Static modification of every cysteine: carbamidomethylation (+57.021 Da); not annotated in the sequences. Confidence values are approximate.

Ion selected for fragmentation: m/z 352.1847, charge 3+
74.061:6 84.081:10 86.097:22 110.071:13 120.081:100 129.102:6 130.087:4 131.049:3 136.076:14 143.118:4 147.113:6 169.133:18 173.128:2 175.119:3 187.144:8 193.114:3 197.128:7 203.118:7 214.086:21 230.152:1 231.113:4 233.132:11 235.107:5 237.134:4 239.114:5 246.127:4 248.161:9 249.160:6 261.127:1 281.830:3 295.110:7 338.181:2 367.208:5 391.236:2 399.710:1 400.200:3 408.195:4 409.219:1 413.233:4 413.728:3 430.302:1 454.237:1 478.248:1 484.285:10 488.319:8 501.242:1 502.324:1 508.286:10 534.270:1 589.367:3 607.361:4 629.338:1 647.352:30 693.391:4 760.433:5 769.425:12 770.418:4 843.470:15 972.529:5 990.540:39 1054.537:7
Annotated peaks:
m/z 147.11: y1+
m/z 74.06: y1++
m/z 248.16: y2+
m/z 193.11: y3++
m/z 484.29: y4+
m/z 647.35: y5+
m/z 760.43: y6+
m/z 454.24: y7++
m/z 295.11: b2+
m/z 408.20: b3+
m/z 129.10: y1-H2O+
m/z 130.09: y1-NH3+
m/z 230.15: y2-H2O+
m/z 367.21: y3-H2O+
m/z 629.34: y5-H2O+
m/z 843.47: y7-CH4SO+
m/z 231.11: b2-CH4SO+
m/z 1054.54: precursor+
m/z 233.13: internal M[Oxidation]I-CO
m/z 237.13: internal VH
m/z 239.11: internal HT
m/z 261.13: internal M[Oxidation]I
m/z 338.18: internal VHT
m/z 400.20: internal YVH
m/z 501.24: internal YVHT
m/z 84.08: immonium K-NH3
m/z 86.10: immonium L/I
m/z 110.07: immonium H
m/z 120.08: immonium F
m/z 136.08: immonium Y
ID: FM[Oxidation]IYVHTK - 99%
Mods: oxidation on M2
Precursor mass error: +0.5 ppm
Bond coverage: 7 of 7
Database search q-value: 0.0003
Neutral mass: 1053.532 Da

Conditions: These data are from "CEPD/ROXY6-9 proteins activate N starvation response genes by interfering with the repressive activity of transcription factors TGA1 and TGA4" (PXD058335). Organism of origin: Arabidopsis thaliana. Digestion: trypsin. Note that the instrument was Q Exactive HF. Charge deconvolution was applied to those fragments whose charge was readable.